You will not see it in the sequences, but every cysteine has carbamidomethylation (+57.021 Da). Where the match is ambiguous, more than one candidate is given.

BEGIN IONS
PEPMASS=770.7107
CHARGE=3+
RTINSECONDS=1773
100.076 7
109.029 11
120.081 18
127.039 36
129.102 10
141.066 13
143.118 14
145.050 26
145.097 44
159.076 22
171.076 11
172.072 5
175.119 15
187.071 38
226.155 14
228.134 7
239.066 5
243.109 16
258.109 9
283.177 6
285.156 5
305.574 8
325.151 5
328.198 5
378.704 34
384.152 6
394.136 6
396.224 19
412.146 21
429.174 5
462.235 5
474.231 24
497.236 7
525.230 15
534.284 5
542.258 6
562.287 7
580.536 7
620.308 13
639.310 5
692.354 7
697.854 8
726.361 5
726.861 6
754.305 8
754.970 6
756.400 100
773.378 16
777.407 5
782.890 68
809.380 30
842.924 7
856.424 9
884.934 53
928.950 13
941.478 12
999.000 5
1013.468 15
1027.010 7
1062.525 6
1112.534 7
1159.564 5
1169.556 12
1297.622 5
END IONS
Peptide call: GEAGNIGFP(+15.99)GPKGPSGDPGKP(+15.99)GER [0.75]
Precursor neutral mass: 2309.110 Da
Peaks accounted for: 756.400 -> y7, 782.890 -> y16²⁺, 884.934 -> y18²⁺, 187.071 -> b2, 378.704 -> y7²⁺, 474.231 -> y4, 159.076 -> a2, 412.146 -> b5-NH3, 396.224 -> internal-P(+15.99)GPK, 120.081 -> imm(F), 243.109 -> internal-AGN, 1013.468 -> b11, 175.119 -> y1, 525.230 -> b6-NH3, 226.155 -> internal-PK, 941.478 -> y19²⁺, 1169.556 -> y12, 171.076 -> internal-P(+15.99)G, 856.424 -> y17²⁺, 258.109 -> b3, 697.854 -> y14²⁺, 1027.010 -> y21²⁺, 228.134 -> internal-NI, 1112.534 -> y11, 726.861 -> y15²⁺+i, 283.177 -> internal-GPK, 1062.525 -> y22²⁺, 542.258 -> b6, 285.156 -> internal-GNI, 429.174 -> b5, 172.072 -> internal-GN, 726.361 -> y15²⁺

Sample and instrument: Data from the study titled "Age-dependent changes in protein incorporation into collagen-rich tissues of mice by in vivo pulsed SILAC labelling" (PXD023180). organism=Mus musculus. Sample details: treatment: pulsed SILAC heavy lysine diet. The proteins underwent trypsin digestion. Fragmentation: HCD.